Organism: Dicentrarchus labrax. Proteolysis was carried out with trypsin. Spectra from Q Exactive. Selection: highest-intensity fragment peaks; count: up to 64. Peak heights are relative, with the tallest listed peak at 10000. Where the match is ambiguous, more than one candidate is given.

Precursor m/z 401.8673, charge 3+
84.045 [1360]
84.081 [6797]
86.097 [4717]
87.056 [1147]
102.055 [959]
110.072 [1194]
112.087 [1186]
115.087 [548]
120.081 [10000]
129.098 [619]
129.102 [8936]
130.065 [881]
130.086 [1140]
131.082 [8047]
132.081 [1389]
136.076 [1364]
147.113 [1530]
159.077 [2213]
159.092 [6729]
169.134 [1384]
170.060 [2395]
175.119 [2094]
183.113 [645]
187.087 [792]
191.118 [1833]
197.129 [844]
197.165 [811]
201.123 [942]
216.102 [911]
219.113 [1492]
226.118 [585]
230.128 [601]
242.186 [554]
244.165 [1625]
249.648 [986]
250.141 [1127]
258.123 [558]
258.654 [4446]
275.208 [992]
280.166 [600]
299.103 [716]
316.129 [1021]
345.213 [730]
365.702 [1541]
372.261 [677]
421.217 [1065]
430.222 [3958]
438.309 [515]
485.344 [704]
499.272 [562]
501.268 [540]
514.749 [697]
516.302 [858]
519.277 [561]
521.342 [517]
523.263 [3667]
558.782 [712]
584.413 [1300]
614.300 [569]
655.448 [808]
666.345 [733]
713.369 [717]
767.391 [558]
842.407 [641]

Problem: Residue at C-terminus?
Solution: R = arginine.

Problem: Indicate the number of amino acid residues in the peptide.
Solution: Its length is 10 residues.

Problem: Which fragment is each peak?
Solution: {"imm(E-H2O)": 84.045, "imm(E)": 102.055, "imm(R-NH3)": 112.087, "a2": 131.082, "b2": 159.077, "imm(W)": 159.092, "y1": 175.119, "y4-NH3++": 250.141, "y4++": 258.654, "y6++": 365.702, "y7-H2O++": 421.217, "y7++": 430.222, "y4-NH3": 499.272, "y8-NH3++": 514.749, "y4": 516.302, "y8++": 523.263, "y9++": 558.782, "y5-NH3": 614.300, "y6-NH3": 713.369, "y7-NH3": 842.407}

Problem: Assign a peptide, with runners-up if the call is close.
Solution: SAWEVDQGRR 99%

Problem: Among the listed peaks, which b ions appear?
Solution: b2.

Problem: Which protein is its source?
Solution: Medium-chain specific acyl-CoA dehydrogenase, mitochondrial (A0A8C4IVG0), residues 349 to 358 (not unique: other genes encoding it, 5).